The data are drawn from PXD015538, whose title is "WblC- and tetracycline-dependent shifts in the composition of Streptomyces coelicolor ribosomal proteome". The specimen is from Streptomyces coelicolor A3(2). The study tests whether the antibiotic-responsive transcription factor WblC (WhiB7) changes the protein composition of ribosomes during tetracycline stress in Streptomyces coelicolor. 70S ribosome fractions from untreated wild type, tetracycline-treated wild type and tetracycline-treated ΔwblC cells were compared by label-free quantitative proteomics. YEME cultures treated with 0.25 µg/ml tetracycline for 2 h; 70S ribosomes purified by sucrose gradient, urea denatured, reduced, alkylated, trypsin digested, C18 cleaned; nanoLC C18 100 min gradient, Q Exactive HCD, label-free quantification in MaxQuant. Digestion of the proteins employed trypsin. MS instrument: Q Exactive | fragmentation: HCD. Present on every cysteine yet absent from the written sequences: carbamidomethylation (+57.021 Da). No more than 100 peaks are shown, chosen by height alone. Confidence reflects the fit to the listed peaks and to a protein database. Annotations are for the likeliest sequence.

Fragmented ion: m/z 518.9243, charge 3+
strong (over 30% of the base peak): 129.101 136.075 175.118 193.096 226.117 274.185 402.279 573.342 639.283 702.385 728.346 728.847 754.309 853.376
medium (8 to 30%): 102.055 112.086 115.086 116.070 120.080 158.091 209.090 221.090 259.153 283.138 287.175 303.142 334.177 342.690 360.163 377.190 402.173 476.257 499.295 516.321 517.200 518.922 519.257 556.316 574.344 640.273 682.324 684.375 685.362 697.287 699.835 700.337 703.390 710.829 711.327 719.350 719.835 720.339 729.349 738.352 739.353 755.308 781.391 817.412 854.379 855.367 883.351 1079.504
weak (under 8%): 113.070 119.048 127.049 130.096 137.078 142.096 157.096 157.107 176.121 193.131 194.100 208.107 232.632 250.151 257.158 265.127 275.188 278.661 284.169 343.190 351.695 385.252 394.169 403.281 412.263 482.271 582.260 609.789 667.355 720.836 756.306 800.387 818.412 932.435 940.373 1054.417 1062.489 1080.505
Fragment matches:
175.118	y1 +R
274.185	y2 +V
402.279	y3 +K
516.321	y4 +N
573.342	y5 +G
287.175	y5++
702.385	y6 +E
351.695	y6++
817.412	y7 +D
932.435	y8 +D
1079.504	y9 +F
699.835	y11++ +YR
728.346	y12++ +G
157.096	b2 +VG
476.257	b4 +YR
738.352	b6 +FD
853.376	b7 +D
157.107	y1-H2O
158.091	y1-NH3
257.158	y2-NH3
385.252	y3-NH3
193.131	y3-NH3++
499.295	y4-NH3
250.151	y4-NH3++
556.316	y5-NH3
278.661	y5-NH3++
684.375	y6-H2O
685.362	y6-NH3
342.690	y6-H2O++
800.387	y7-NH3
609.789	y10-NH3++
719.835	y12-NH3++
129.101	a2
518.922	parent+++
193.096	int(GY-CO)
221.090	int(GY)
377.190	int(GYR)
582.260	int(YRFD)
102.055	E immonium
112.086	R-NH3 immonium
120.080	F immonium
136.075	Y immonium
137.078	Y immonium iso1
176.121	y1 iso1
194.100	int(GY-CO) iso1
275.188	y2 iso1
343.190	y6-H2O++ iso1
403.281	y3 iso1
519.257	parent+++ iso1
574.344	y5 iso1
700.337	y11++ iso1
703.390	y6 iso1
720.339	y12-NH3++ iso1
720.836	y12-NH3++ iso2
728.847	y12++ iso1
729.349	y12++ iso2
739.353	b6 iso1
818.412	y7 iso1
854.379	b7 iso1
1080.505	y9 iso1
Proposed sequence: VGYRFDDEGNKVR [high]
Mass error: -4.9 ppm; Bond coverage: 11 of 12; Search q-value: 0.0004; Species: Streptomyces coelicolor; Observed mass: 1553.751 Da; Residues whose order the peaks leave open: Y3-R4